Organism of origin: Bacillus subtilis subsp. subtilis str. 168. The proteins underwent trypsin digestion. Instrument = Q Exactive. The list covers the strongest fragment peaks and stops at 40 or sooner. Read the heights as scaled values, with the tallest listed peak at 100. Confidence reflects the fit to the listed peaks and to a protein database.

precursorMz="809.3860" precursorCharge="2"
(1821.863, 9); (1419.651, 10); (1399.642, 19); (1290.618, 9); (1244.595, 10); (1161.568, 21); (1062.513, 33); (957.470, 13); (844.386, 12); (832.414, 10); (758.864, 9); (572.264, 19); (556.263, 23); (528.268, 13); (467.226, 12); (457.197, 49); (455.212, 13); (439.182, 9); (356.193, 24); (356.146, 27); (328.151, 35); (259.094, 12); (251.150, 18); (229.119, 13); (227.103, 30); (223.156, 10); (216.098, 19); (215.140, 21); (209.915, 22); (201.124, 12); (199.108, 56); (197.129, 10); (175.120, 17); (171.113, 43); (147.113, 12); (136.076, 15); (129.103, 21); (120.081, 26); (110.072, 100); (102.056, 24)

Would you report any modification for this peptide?
None.

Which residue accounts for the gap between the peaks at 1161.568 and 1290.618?
The match is glutamate (E): gap 129.050, residue mass 129.043.

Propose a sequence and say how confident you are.
TPEEVTEFLSEHIS [confident, 99%]

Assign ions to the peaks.
E immonium 102.056
H immonium 110.072
F immonium 120.081
a(2) 171.113
b(2) 199.108
y(2)-H2O 201.124
internal-HI-CO 223.156
internal-PE 227.103
internal-EV 229.119
internal-HI 251.150
internal-EE 259.094
b(3) 328.151
internal-PEE 356.146
y(3) 356.193
b(4)-H2O 439.182
internal-PEEV 455.212
b(4) 457.197
y(4)-H2O 467.226
a(5) 528.268
b(5) 556.263
y(5) 572.264
y(13)++ 758.864
y(7) 832.414
y(9) 1062.513
y(10) 1161.568
y(11) 1290.618
b(12) 1399.642
y(12) 1419.651

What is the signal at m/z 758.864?
The peak at m/z 758.864 is the ion y(13)++, which here means the last 13 residues (PEEVTEFLSEHIS), charge 2+.

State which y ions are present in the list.
y3, y5, y7, y9, y10, y11, y12 and y13.